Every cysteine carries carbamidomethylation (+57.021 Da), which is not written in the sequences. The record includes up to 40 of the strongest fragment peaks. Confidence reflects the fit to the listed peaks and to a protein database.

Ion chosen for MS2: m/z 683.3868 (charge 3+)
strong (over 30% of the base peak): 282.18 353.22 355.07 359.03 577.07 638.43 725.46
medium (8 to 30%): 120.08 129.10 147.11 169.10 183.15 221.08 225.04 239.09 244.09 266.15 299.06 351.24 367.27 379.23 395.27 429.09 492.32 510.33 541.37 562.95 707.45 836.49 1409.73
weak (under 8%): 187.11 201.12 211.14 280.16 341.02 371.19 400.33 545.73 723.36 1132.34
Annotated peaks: 147.11 y1 | 541.37 y5 | 638.43 y6 | 725.46 y7 | 169.10 b2 | 282.18 b3 | 353.22 b4 | 707.45 b8 | 836.49 b9 | 129.10 y1-18 | 266.15 int PPA | 371.19 int LGAE | 379.23 int PPAL | 395.27 int PIAI | 492.32 int PPALL
Call: APIAILGAEIDQMSPPALLK
Assignment confidence: very likely
Monoisotopic mass: 2047.1387 Da
Precursor mass error: -0.1 ppm
Backbone bonds with an ion: 9 of 19
Order taken from the database: A1-P2, I5-A8, I10-M13, P16-L19

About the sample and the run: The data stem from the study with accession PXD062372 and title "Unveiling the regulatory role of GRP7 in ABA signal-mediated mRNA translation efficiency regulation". The sample material stems from Arabidopsis thaliana. Conditions of this sample: material: seedlings, 3 days old; strain: Col-0; genotype: pACTIN2::FLAG-eL18y transgenic; extract: anti-FLAG immunoprecipitate; method: in-gel digest, nanoLC-MS/MS Q Exactive. The digest was prepared with trypsin. Which fragmentation method? HCD.